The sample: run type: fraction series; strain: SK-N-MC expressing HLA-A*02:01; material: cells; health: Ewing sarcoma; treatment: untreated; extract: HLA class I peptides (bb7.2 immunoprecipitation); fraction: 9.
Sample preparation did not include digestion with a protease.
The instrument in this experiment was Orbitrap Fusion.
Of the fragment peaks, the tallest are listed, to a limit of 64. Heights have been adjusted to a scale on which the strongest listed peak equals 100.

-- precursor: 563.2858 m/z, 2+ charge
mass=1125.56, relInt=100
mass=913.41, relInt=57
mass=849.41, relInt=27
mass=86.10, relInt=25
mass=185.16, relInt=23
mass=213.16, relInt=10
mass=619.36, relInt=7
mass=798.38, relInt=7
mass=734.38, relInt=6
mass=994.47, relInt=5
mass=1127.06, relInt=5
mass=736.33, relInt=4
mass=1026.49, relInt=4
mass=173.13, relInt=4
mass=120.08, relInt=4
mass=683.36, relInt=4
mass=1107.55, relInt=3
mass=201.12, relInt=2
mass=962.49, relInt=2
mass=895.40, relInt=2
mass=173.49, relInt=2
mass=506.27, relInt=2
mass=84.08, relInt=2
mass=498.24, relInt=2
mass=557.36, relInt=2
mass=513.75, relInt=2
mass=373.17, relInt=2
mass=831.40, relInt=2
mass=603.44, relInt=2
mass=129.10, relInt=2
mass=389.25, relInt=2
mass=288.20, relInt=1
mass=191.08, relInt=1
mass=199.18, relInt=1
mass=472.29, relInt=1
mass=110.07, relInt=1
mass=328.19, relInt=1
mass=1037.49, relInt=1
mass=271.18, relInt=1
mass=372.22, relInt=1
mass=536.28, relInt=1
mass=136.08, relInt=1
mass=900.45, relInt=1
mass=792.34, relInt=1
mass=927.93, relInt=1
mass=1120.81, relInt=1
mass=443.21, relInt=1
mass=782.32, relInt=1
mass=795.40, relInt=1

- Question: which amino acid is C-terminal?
  Leucine or isoleucine (L/I)

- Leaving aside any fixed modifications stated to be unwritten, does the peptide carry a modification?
  Yes, the following: oxidation on M6.

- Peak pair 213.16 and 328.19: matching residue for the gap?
  That is a gap of 115.03, so it matches aspartate (D) (residue mass 115.03).

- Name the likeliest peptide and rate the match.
  VIDDFM[Oxidation]TRL
Certainty: near certain

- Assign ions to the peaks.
  y2 288.20 | y3 389.25 | y4 536.28 | y5 683.36 | y6 798.38 | y7 913.41 | y8 1026.49 | y8++ 513.75 | b2 213.16 | b3 328.19 | b4 443.21 | b8 994.47 | y2-NH3 271.18 | y3-NH3 372.22 | y4-CH4SO 472.29 | y5-CH4SO 619.36 | y6-CH4SO 734.38 | y7-CH4SO 849.41 | y7-H2O 895.40 | y8-CH4SO 962.49 | a2 185.16 | precursor 1125.56 | imm L/I 86.10 | imm F 120.08

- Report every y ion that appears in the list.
  y2, y3, y4, y5, y6, y7 and y8.

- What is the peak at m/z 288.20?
  The peak at m/z 288.20 belongs to y2, i.e. the last 2 residues (RL), charge 1+.